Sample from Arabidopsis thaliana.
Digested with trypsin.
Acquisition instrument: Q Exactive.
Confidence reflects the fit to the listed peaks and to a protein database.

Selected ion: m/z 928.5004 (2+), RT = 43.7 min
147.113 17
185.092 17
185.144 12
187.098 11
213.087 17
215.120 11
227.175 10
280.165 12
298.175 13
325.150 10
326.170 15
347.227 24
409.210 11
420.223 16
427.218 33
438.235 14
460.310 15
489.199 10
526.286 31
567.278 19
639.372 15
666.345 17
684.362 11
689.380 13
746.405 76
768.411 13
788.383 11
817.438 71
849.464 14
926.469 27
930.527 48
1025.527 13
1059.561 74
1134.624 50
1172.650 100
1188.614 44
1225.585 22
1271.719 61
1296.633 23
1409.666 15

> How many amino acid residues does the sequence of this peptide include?
18 residues long.

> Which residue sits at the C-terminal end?
The residue is lysine (K).

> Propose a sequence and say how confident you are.
SAPSLEVLELAGNDITVK
Reliability: confident, 99%

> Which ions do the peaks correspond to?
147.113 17 y1
185.092 17 int(PS)
185.144 12 unknown
187.098 11 unknown
213.087 17 unknown
215.120 11 unknown
227.175 10 unknown
280.165 12 int(PSL-H2O)
298.175 13 int(PSL)
325.150 10 b4-H2O
326.170 15 unknown
347.227 24 y3
409.210 11 unknown
420.223 16 unknown
427.218 33 int(PSLE)
438.235 14 b5-H2O
460.310 15 y4
489.199 10 unknown
526.286 31 int(PSLEV)
567.278 19 b6-H2O
639.372 15 int(PSLEVL)
666.345 17 b7-H2O
684.362 11 b7
689.380 13 y6
746.405 76 y7
768.411 13 unknown
788.383 11 unknown
817.438 71 y8
849.464 14 y16^2
926.469 27 b9
930.527 48 y9
1025.527 13 unknown
1059.561 74 y10
1134.624 50 unknown
1172.650 100 y11
1188.614 44 unknown
1225.585 22 unknown
1271.719 61 y12
1296.633 23 unknown
1409.666 15 unknown

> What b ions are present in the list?
b7 and b9.

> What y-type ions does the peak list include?
y1, y3, y4, y6, y7, y8, y9, y10, y11, y12 and y16.

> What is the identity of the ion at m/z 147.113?
m/z 147.113 is assigned as y1, that is, the last residue (K), charge 1+.